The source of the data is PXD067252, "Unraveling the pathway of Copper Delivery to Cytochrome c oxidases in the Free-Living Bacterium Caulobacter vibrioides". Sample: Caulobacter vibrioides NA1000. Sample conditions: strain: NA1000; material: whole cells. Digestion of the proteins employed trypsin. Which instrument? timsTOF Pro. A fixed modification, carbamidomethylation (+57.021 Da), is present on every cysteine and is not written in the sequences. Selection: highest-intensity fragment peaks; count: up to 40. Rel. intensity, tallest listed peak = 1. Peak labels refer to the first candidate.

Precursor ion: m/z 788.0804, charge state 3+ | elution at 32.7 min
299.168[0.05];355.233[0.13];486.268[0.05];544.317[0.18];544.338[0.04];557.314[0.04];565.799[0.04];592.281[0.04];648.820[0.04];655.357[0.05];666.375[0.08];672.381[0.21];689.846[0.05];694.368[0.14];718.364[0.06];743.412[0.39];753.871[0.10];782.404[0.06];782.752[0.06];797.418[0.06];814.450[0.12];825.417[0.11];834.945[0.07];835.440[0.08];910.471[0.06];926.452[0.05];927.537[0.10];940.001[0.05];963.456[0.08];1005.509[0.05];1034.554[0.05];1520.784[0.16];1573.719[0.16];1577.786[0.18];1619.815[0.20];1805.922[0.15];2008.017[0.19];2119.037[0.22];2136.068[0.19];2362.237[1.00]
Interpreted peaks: 544.317 y5, 672.381 y6, 743.412 y7, 814.450 y8, 927.537 y9, 834.945 y17++, 1805.922 y18, 2008.017 y20, 2136.068 y21, 355.233 b3, 486.268 b4, 557.314 b5, 694.368 b6, 1034.554 b9, 689.846 b13++, 718.364 b14++, 1619.815 b16, 655.357 y6-NH3, 797.418 y8-NH3, 2119.037 y21-NH3, 565.799 b11-H2O++, 666.375 a6, 782.404 precursor-NH3+++, 2362.237 precursor, 835.440 y17++ isotope
Putative peptide: LIQMAHPDKGGTEGLAAQLNAAR, probability 99%
Mods: none; Molecular formula: C100H168N32O32S; Calculated monoisotopic mass: 2361.2223 Da; Precursor error: -1.2 ppm; Explained intensity: 76%; From protein: DnaJ domain protein (CCNA_02245, A0A0H3C9X5)